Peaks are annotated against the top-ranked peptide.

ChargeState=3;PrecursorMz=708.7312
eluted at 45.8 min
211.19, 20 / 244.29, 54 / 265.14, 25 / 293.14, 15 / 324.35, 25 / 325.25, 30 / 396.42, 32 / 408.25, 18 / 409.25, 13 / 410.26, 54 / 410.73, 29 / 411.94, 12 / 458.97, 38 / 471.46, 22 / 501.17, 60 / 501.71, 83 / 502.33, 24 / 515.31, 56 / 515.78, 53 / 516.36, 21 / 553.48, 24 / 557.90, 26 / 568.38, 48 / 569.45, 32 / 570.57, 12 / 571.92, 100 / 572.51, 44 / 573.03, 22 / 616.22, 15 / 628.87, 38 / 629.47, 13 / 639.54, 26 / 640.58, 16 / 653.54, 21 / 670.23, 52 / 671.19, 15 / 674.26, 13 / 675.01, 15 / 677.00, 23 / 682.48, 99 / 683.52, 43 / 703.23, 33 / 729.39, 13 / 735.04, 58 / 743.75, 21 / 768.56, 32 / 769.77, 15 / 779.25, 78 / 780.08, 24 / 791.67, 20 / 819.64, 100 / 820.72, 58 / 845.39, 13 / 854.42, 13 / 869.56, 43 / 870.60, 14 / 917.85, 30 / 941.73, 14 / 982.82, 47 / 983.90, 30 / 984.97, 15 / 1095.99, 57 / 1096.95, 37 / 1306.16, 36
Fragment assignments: y2 at 244.29; y4 at 471.46; y5 at 568.38; y6 at 639.54; y7 at 768.56; y8 at 869.56; y9 at 982.82; y10 at 1095.99; y12 at 1306.16; y12++ at 653.54; b5 at 553.48; b6 at 682.48; b7 at 819.64; b8++ at 458.97; b9++ at 515.31; b10++ at 571.92; b13++ at 743.75; b14++ at 779.25; b12-H2O++ at 670.23; a7 at 791.67; parent-H2O+++ at 703.23; b6 13C at 683.52; b7 13C at 820.72; y8 13C at 870.60; y9 13C at 983.90; y10 13C at 1096.95
Rank 1: RVAPEEHPILLTEAPLNPK, secure
Modifications: none
Chemical formula: C96H158N26O28
Mass error: -1.0 ppm
Share of listed intensity explained: 55%
Measured neutral mass: 2123.172 Da
Peptide ends: one end was not made by the enzyme
Order not shown by the fragments: R1-E5, L16-N17, P18-K19

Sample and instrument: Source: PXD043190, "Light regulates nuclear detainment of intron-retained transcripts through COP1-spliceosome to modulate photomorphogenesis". The specimen is from Arabidopsis thaliana. Sample details: genotype: DCS4 overexpression (Flag tag); treatment: immunoprecipitation bait DCS4 (Flag tag). Protease: trypsin. The measurements used Orbitrap Fusion as the mass spectrometer and HCD for fragmentation. Fragment masses are of low resolution, good to about 0.5 m/z.